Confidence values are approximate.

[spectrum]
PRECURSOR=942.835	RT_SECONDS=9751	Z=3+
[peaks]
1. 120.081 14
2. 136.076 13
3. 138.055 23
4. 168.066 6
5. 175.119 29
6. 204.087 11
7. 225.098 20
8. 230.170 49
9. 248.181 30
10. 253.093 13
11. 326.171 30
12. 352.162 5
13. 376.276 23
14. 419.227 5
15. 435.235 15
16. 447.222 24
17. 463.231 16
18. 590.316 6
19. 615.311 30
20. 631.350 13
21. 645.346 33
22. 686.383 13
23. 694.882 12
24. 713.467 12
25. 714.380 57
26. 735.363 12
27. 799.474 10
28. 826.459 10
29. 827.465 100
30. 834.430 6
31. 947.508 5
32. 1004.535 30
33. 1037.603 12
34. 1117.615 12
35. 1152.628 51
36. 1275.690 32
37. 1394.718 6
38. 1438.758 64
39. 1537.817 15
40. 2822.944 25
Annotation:
| m/z | ion |
|---|---|
| 827.47 | b_6 |
| 1438.76 | y_14 |
| 714.38 | b_5 |
| 1152.63 | b_9 |
| 230.17 | whole tag |
| 645.35 | b_10^2 |
| 1275.69 | y_13 |
| 615.31 | b_4 |
| 326.17 | int. PID |
| 1004.54 | y_10 |
| 175.12 | y_1 |
| 447.22 | b_2 |
| 225.10 | int. DH-CO |
| 463.23 | int. PIDH |
| 1537.82 | y_15 |
| 136.08 | Y immonium |
| 686.38 | a_5 |
| 253.09 | int. DH |
| 735.36 | y_7 |
| 1117.62 | y_11 |
| 694.88 | b_11^2 |
| 1037.60 | b_8 |
| 799.47 | a_6 |
| 834.43 | y_8 |
| 419.23 | a_2 |
| 947.51 | y_9 |
| 352.16 | int. DHV |
Interpretation: (tmt)-GC(cam)PAVLPIDHVYGTLGIVGATTTQ(deam)R (confidence 90%)
Formula: C122[13C]4H205N32[15N]O38S
From protein: Periostin (POSTN, Q15063)
Residues: 91-115
Species: Homo sapiens
Precursor neutral mass: 2825.483 Da
Order not shown by the fragments: G1-C2, P3-A4, P7-I8, G13-T14, G19-Q24

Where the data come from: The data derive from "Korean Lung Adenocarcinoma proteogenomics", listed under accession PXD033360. Species of origin: Homo sapiens. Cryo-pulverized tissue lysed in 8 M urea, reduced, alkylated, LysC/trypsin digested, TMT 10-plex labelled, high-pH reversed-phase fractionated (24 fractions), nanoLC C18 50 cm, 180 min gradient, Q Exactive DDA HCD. Experimental condition: material: lung tissue; clinical group: never-smoker lung adenocarcinoma without EGFR or ALK alteration; extract: tryptic peptides, high-pH reversed-phase fraction, global proteome; fraction: 10. The digesting enzyme was trypsin. Recorded with HCD fragmentation (instrument: Q Exactive).